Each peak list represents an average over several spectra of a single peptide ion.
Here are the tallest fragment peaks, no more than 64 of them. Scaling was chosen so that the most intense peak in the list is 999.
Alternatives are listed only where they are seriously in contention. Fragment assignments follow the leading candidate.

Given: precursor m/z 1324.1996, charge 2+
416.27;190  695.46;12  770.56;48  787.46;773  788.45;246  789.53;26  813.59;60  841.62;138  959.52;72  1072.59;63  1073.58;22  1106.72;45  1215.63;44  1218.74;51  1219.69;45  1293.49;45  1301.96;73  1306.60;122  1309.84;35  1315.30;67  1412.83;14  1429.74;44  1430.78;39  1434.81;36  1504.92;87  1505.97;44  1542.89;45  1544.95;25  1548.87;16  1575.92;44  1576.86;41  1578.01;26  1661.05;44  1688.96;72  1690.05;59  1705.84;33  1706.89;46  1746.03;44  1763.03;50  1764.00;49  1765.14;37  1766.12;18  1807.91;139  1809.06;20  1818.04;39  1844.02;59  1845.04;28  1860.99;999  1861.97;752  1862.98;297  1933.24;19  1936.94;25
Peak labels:
| m/z | ion |
|---|---|
| 416.27 | y4+ |
| 787.46 | y8+ |
| 959.52 | y10+ +GD |
| 1072.59 | y11+ +L |
| 1429.74 | y15+ |
| 1542.89 | y16+ +L |
| 1705.84 | y17+ +Y |
| 841.62 | b6+ |
| 1218.74 | b9+ +TYL |
| 1504.92 | b12+ +SQA |
| 1575.92 | b13+ +A |
| 1688.96 | b14+ +L |
| 1746.03 | b15+ +G |
| 1860.99 | b16+ +D |
| 770.56 | y8-NH3+ |
| 695.46 | b5-NH3+ |
| 1844.02 | b16-NH3+ |
| 813.59 | a6+ |
| 1661.05 | a14+ |
| 1315.30 | precursor-H2O++ |
| 788.45 | y8+ isotope |
| 1073.58 | y11+ isotope |
| 1219.69 | b9+ isotope |
| 1430.78 | y15+ isotope |
| 1505.97 | b12+ isotope |
| 1576.86 | b13+ isotope |
| 1690.05 | b14+ isotope |
| 1845.04 | b16-NH3+ isotope |
| 1861.97 | b16+ isotope |
What it could be:
1. [iTRAQ4plex]-RVQLAETYLSQAALGDANADAIGR - very likely
Mods: an iTRAQ 4-plex tag on the N-terminus
Cleavages seen: 10 of 23

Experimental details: Taxonomy: Arabidopsis thaliana. The method of fragmentation was CID. Fragment tolerance: 0.5 m/z.